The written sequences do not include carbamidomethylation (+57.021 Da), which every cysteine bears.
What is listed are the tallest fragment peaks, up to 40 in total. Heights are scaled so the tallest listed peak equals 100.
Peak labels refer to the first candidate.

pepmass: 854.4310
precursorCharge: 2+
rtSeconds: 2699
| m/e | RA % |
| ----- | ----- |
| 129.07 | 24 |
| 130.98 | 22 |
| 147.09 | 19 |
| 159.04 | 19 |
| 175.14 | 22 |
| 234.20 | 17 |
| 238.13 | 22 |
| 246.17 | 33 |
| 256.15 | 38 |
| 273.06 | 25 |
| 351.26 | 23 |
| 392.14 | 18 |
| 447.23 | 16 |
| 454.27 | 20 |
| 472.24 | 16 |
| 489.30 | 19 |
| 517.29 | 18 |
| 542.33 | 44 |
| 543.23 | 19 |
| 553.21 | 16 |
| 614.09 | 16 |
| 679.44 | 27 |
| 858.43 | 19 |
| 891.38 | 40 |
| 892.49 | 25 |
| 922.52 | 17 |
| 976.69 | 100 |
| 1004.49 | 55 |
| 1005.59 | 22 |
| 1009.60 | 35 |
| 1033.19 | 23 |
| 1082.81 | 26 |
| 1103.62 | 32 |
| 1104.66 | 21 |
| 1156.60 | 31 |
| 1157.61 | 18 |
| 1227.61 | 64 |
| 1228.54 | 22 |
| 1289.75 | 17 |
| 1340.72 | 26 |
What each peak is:
mz,ion
147.09,y1
246.17,y2
489.30,y4
891.38,y8
1004.49,y9
1103.62,y10
159.04,b2
273.06,b3
129.07,y1-H2O
472.24,y4-NH3
256.15,b3-NH3
517.29,b5-NH3
130.98,a2
392.14,a4
892.49,y8 M+1
1005.59,y9 M+1
1104.66,y10 M+1
Leading candidate: SANFNAVIGESEKDVK (secure, 99%)
PTMs: none; Monoisotopic mass: 1706.8475 Da; Explained intensity: 41%; Observed mass: 1706.847 Da; Stretches of unproven order: S1-A2, F4-A6, G9-E12, K13-D14

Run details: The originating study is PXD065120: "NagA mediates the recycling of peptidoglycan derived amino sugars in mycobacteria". Sample organism: Mycolicibacterium smegmatis. Whole-cell proteomics of Mycobacterium smegmatis wild type and a nagA deletion mutant grown in 7H9 medium to mid-exponential phase. The study asks how loss of the GlcNAc-6-P deacetylase NagA changes cell wall related protein abundance. The sample: material: whole cells; medium: Middlebrook 7H9; time: mid-exponential phase (OD600 0.8); genotype: nagA deletion mutant. The digesting enzyme was trypsin. Recorded on Orbitrap Fusion. Fragments were measured at unit resolution, so match them within 0.5 m/z.